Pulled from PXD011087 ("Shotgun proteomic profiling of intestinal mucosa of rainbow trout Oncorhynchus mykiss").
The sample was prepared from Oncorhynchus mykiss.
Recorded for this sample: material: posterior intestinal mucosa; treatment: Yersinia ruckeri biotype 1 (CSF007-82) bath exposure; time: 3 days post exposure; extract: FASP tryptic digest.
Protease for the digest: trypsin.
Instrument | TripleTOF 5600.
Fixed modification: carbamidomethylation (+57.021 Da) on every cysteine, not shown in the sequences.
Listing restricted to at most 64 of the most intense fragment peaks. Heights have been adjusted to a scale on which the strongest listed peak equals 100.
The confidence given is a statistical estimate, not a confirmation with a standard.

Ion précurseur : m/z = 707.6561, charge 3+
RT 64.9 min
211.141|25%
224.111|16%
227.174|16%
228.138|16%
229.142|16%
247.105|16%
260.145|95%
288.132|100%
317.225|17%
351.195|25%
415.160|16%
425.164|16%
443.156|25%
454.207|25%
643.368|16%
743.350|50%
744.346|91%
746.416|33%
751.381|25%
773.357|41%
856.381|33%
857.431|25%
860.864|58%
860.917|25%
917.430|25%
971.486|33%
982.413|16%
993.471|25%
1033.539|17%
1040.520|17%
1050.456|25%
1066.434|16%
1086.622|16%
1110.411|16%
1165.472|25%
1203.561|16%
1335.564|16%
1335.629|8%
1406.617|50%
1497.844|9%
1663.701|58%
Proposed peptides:
1. TWLGPCAGLDGHDENFGFK - very likely
PTMs: only the fixed ones
Monoisotopic mass: 2119.9422 Da
Precursor error: +2.0 ppm
Explained intensity: 32%
Measured neutral mass: 2119.946 Da
Order taken from the database: T1-W2, P5-C6, G8-L9, G11-H12, D13-F16, G17-K19
What each peak is:
b2 288.13
y3 351.20
y7 856.38
y16^2+ 860.86
y9 1050.46
y10 1165.47
y12 1335.56
y13 1406.62
y15 1663.70